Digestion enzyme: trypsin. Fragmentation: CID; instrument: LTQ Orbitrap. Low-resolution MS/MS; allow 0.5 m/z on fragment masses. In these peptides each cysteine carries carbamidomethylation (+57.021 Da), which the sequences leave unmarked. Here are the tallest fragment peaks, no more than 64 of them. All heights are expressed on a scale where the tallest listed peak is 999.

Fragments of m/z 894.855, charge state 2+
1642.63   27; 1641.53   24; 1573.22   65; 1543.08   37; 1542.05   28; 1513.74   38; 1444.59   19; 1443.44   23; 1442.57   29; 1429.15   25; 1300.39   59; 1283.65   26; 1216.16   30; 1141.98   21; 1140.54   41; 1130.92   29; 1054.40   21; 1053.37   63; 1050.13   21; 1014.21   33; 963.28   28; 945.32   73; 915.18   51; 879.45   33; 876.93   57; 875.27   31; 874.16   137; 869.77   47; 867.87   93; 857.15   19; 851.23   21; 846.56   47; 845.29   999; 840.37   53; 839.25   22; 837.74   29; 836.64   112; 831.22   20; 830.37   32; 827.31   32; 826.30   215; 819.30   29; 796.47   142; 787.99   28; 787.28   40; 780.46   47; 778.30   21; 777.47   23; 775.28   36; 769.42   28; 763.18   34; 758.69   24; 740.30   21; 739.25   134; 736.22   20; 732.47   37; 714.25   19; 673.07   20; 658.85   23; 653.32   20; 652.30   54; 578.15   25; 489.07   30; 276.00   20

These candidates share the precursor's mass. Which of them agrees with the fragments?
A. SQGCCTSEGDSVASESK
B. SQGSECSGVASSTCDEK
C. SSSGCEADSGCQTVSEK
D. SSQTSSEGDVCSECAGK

Answer B: SQGSECSGVASSTCDEK.

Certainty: 0.99
Fragment ions: y2 (276.00); y5 (652.30); y6 (739.25); y7 (826.30); y10 (1053.37); y11 (1140.54); y12 (1300.39); y15^2 (787.28); b5 (489.07); b7 (736.22); b10 (963.28); b16 (1642.63); y8-H2O (879.45); b8-H2O (775.28); b9-H2O (874.16); b10-H2O (945.32); y5+i (653.32); y6+i (740.30); y7+i (827.31); y10+i (1054.40)